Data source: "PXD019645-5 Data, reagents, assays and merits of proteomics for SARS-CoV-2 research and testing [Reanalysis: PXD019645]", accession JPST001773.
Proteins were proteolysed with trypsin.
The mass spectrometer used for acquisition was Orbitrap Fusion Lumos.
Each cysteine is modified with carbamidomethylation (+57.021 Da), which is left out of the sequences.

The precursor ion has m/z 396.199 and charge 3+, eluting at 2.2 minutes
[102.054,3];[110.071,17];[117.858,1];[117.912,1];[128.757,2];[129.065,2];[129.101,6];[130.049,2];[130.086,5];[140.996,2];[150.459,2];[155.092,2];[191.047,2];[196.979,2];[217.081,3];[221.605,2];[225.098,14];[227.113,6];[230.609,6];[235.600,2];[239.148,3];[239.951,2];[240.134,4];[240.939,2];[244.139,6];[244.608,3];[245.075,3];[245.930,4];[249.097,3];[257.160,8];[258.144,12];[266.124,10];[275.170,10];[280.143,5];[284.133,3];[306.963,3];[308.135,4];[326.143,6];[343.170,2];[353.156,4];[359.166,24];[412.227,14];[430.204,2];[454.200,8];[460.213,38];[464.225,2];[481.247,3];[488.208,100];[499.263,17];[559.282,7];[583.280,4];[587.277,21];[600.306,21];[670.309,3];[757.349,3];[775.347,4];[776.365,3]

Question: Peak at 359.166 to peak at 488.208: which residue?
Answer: Gap of 129.042 observed, consistent with residue mass 129.043 for glutamate (E).

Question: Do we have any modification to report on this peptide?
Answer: No modifications to list.

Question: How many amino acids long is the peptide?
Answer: Number of residues: 10.

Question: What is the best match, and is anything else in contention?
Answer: {"SRDEVTSHQK": 0.99}

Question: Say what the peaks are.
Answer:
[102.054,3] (immonium E);[110.071,17] (immonium H);[117.858,1] (unknown);[117.912,1] (unknown);[128.757,2] (unknown);[129.065,2] (unknown);[129.101,6] (y1-H2O);[130.049,2] (unknown);[130.086,5] (y1-NH3);[140.996,2] (unknown);[150.459,2] (unknown);[155.092,2] (unknown);[191.047,2] (unknown);[196.979,2] (unknown);[217.081,3] (internal DE-CO);[221.605,2] (unknown);[225.098,14] (internal SH);[227.113,6] (b2-NH3);[230.609,6] (unknown);[235.600,2] (b4-H2O++);[239.148,3] (unknown);[239.951,2] (unknown);[240.134,4] (unknown);[240.939,2] (unknown);[244.139,6] (b2);[244.608,3] (b4++);[245.075,3] (internal DE);[245.930,4] (unknown);[249.097,3] (unknown);[257.160,8] (y2-H2O);[258.144,12] (y2-NH3);[266.124,10] (internal HQ);[275.170,10] (y2);[280.143,5] (unknown);[284.133,3] (unknown);[306.963,3] (unknown);[308.135,4] (internal TSH-H2O);[326.143,6] (internal TSH);[343.170,2] (unknown);[353.156,4] (internal SHQ);[359.166,24] (b3);[412.227,14] (y3);[430.204,2] (unknown);[454.200,8] (internal TSHQ);[460.213,38] (a4);[464.225,2] (unknown);[481.247,3] (y4-H2O);[488.208,100] (b4);[499.263,17] (y4);[559.282,7] (a5);[583.280,4] (y5-NH3);[587.277,21] (b5);[600.306,21] (y5);[670.309,3] (b6-H2O);[757.349,3] (b7-H2O);[775.347,4] (b7);[776.365,3] (unknown)

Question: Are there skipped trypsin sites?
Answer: 1, C-terminal to R2.